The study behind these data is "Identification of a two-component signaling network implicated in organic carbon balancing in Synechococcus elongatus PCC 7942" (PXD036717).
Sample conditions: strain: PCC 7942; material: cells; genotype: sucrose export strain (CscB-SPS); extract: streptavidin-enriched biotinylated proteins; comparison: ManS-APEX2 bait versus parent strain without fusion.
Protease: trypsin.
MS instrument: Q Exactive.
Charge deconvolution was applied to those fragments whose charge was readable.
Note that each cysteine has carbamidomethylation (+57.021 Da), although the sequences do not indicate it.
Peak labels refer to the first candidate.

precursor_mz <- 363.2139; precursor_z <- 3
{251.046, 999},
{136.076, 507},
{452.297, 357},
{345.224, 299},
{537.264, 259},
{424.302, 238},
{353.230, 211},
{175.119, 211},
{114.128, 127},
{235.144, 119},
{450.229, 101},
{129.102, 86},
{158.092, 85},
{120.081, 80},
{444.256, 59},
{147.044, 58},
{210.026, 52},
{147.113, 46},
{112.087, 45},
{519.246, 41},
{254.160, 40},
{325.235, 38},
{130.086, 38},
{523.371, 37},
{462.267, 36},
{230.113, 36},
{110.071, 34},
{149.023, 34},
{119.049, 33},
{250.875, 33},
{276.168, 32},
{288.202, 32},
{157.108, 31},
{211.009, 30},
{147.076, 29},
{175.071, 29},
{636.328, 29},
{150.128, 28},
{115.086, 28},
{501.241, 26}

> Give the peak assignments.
{"y1 +R": 175.12, "y2 +T": 276.17, "y4 +SS": 450.23, "y5 +S": 537.26, "y6 +V": 636.33, "b2 +RP": 254.16, "b3 +V": 353.23, "b4 +V": 452.30, "y1-H2O": 157.11, "y1-NH3": 158.09, "y5-H2O": 519.25, "a3": 325.24, "a4": 424.30, "imm R-NH3": 112.09}

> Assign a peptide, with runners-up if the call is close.
RPVVVSSSTR 0.99